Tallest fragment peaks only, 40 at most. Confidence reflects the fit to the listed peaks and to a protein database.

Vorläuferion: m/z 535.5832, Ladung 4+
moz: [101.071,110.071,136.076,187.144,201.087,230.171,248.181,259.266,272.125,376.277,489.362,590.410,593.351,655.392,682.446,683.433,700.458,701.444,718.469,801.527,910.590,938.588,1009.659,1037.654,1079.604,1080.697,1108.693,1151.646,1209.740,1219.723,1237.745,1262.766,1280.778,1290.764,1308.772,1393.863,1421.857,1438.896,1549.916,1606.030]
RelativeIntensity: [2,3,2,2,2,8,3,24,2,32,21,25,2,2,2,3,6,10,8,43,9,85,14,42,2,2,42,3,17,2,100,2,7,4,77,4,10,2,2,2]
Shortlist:
1. [TMT6plex]-VK[TMT6plex]DHVAEALQTLK[TMT6plex] - 0.99
Elemental formula: C88[13C]12H170N21[15N]3O26; Theoretical neutral mass: 2138.3032 Da; Matched intensity: 92%; Bond coverage: 10 of 12; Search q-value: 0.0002; Organism: Bacillus subtilis; Observed mass: 2138.304 Da
Peak labels:
1237.745,b7
938.588,b4
1308.772,b8
801.527,b3
1037.654,b5
1108.693,b6
376.277,y1
590.410,y3
489.362,y2
1209.740,a7
1009.659,a5
1421.857,b9
701.444,y4-NH3
910.590,a4
718.469,y4
230.171,intact tag
1280.778,a8
700.458,y4-H2O
1393.863,a9
1290.764,b8-H2O
110.071,Imm-H
272.125,int AEA
1080.697,a6
1549.916,b10
101.071,Imm-Q
201.087,int AE
1219.723,b7-H2O

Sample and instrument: Sample source (organism): Bacillus subtilis PY79. Experimental condition: strain: PY79; material: mature spores; extract: high pH reversed-phase peptide fraction; fraction: 7. The protein sample was treated with trypsin for digestion. Data acquired on Orbitrap Fusion.